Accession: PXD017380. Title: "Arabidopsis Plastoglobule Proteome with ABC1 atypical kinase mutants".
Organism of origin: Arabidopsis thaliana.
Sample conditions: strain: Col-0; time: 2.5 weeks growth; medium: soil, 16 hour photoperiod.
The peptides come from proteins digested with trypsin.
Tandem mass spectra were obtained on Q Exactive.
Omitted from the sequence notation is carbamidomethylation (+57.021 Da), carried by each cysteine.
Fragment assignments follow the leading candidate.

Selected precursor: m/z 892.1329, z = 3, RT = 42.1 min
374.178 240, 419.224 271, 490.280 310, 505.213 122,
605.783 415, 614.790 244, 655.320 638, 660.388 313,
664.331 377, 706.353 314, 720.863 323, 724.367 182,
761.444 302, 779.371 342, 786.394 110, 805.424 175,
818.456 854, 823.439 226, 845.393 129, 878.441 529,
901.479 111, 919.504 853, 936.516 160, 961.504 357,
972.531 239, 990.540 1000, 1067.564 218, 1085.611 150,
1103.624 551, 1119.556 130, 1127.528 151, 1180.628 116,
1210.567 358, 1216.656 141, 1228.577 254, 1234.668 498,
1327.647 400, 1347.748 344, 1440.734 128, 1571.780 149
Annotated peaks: 490.280 y4, 660.388 y6, 761.444 y7, 818.456 y8, 919.504 y9, 990.540 y10, 1103.624 y11, 1234.668 y12, 1347.748 y13, 374.178 b3, 505.213 b4, 845.393 b7, 1127.528 b10, 1228.577 b11, 614.790 b11^2, 1327.647 b12, 664.331 b12^2, 1440.734 b13, 720.863 b13^2, 1571.780 b14, 786.394 b14^2, 878.441 b16^2, 972.531 y10-H2O, 1085.611 y11-H2O, 1216.656 y12-H2O, 1210.567 b11-H2O, 605.783 b11-H2O^2, 655.320 b12-H2O^2
First choice: EMLMPKDPNATVIMLATGTGIAPFR (firm, 98%)
Theoretical neutral mass: 2673.3692 Da
Precursor mass error: +2.9 ppm
Stretches of unproven order: E1-L3, P5-D7, P8-A10, G20-I21, A22-R25